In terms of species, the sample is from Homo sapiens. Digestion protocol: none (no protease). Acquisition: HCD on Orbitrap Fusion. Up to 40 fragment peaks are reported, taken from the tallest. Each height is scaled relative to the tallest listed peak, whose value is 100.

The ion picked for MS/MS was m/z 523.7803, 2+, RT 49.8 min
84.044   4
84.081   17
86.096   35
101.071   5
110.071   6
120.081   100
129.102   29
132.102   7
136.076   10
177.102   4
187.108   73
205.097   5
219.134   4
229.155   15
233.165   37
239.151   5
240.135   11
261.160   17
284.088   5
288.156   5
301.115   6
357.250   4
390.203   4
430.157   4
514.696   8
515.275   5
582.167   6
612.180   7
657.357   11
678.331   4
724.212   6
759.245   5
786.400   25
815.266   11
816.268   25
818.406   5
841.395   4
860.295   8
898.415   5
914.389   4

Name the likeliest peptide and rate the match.
FLEGDQKPL
P(correct): 0.99
Close rivals: n/a

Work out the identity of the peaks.
ion	m/z
F immonium	120.081
a2	233.165
L/I immonium	86.096
y7	786.400
b2	261.160
K-NH3 immonium	84.081
y2	229.155
y6	657.357
y1	132.102
internal-GDQ	301.115
b7	818.406
Q immonium	101.071
E-H2O immonium	84.044
internal-EGDQ	430.157
b3	390.203
y3	357.250

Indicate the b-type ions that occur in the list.
b2, b3 and b7.

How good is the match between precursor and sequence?
The expected m/z is 523.7795, making the error +1.6 ppm.